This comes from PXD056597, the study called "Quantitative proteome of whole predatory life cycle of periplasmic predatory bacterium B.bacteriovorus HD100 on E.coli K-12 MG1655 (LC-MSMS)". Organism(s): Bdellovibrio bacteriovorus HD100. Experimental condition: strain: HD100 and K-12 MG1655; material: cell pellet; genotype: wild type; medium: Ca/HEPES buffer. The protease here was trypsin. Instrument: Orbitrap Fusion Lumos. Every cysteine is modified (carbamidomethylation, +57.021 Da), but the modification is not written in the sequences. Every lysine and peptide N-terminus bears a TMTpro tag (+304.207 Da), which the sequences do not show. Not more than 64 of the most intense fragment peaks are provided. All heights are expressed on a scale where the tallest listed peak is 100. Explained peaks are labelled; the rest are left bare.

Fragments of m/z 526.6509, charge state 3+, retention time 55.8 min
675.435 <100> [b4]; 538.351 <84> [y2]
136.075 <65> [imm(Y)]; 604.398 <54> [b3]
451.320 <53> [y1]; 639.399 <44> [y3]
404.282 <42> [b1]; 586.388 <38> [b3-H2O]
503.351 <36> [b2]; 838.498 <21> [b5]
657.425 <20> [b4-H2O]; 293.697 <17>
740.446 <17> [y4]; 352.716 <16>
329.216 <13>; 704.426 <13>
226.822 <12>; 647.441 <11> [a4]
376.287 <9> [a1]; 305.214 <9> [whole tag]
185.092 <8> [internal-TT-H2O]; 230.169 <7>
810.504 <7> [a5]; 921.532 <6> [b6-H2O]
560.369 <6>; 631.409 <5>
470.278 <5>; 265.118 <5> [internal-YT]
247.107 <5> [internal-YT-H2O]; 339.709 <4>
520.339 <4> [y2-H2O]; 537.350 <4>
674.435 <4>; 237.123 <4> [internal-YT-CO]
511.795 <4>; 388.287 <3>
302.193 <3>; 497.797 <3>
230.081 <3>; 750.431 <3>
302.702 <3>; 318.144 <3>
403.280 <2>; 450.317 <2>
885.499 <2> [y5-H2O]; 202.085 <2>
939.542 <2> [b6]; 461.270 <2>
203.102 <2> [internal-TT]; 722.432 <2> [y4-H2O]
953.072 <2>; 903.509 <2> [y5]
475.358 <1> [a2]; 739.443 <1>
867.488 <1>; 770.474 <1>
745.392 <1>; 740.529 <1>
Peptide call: VVTAYTTSK
P(correct): 99%
Mods: only the fixed ones
Formula: C59[13C]14H122N12[15N]4O21
Precursor error: -0.8 ppm
Explained intensity: 82%
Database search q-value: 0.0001
Source protein: Uncharacterized protein (Bd2361, Q6MKM7)
Protein positions: 139-147
Species: Bdellovibrio bacteriovorus
Measured neutral mass: 1576.931 Da
Order taken from the database: none